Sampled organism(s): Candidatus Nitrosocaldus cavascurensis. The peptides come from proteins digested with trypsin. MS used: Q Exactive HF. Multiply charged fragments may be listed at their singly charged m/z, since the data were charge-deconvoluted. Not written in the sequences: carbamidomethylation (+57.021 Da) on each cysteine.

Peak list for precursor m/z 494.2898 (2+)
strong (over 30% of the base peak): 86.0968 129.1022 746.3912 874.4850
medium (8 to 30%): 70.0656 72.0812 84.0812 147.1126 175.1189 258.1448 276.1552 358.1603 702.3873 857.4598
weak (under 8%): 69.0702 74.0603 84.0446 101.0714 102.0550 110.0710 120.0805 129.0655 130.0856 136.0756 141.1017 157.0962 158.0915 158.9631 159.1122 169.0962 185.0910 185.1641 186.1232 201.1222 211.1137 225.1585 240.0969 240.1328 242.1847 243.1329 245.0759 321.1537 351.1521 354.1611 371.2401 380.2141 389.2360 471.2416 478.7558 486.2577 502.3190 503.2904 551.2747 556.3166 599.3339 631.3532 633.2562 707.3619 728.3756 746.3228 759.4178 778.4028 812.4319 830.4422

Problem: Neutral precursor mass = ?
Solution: Taking the proton mass 1.00728 off the m/z and then multiplying by 2 gives 986.565 Da.

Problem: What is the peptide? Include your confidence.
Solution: IKDELIEK, very high, 99%

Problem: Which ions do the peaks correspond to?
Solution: 147.1126 = y1 | 276.1552 = y2 | 389.2360 = y3 | 502.3190 = y4 | 746.3912 = y6 | 874.4850 = y7 | 242.1847 = b2 | 486.2577 = b4 | 599.3339 = b5 | 129.1022 = y1-H2O | 130.0856 = y1-NH3 | 258.1448 = y2-H2O | 728.3756 = y6-H2O | 857.4598 = y7-NH3 | 225.1585 = b2-NH3 | 243.1329 = int EL | 245.0759 = int DE | 358.1603 = int DEL | 471.2416 = int DELI | 84.0446 = imm(E-H2O) | 84.0812 = imm(K-NH3) | 86.0968 = imm(L/I) | 102.0550 = imm(E)